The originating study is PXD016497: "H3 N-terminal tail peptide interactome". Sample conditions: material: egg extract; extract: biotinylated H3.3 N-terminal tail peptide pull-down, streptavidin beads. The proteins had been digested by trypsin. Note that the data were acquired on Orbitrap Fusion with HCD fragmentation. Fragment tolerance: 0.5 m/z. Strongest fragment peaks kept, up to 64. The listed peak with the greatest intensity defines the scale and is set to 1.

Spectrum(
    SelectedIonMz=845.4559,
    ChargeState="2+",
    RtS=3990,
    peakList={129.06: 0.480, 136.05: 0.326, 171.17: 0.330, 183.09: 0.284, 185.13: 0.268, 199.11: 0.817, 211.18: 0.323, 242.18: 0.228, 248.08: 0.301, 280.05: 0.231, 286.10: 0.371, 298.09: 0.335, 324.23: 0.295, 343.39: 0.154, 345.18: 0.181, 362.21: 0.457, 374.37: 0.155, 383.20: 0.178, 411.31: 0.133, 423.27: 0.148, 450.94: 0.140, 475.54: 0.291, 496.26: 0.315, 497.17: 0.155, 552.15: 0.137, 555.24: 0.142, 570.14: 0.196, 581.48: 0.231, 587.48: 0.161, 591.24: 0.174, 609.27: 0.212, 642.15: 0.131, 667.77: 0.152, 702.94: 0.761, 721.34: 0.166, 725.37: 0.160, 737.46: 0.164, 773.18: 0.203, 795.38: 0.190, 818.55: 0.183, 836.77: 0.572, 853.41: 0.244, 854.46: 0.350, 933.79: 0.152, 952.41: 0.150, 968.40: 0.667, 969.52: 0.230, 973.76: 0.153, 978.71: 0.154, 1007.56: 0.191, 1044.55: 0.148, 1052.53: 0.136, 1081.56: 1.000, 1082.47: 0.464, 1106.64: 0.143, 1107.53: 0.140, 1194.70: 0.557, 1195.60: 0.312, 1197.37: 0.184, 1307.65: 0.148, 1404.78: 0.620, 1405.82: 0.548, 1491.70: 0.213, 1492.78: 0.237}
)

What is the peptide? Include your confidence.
{"TPSPLILDQSYINTK": 0.99}

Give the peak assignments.
y2	248.08
y3	362.21
y6	725.37
y7	853.41
y8	968.40
y9	1081.56
y10	1194.70
y11	1307.65
y12	1404.78
y12++	702.94
y13	1491.70
b2	199.11
b3	286.10
b4	383.20
b5	496.26
b6	609.27
b10	1052.53
y1-H2O	129.06
y3-NH3	345.18
y13-H2O++	737.46
a2	171.17
prec-H2O++	836.77
immonium Y	136.05
y8 isotope	969.52
y9 isotope	1082.47
y10 isotope	1195.60
y12 isotope	1405.82
y13 isotope	1492.78

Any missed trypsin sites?
The peptide contains none.

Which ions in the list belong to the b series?
b2, b3, b4, b5, b6 and b10.

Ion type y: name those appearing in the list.
y2, y3, y6, y7, y8, y9, y10, y11, y12 and y13.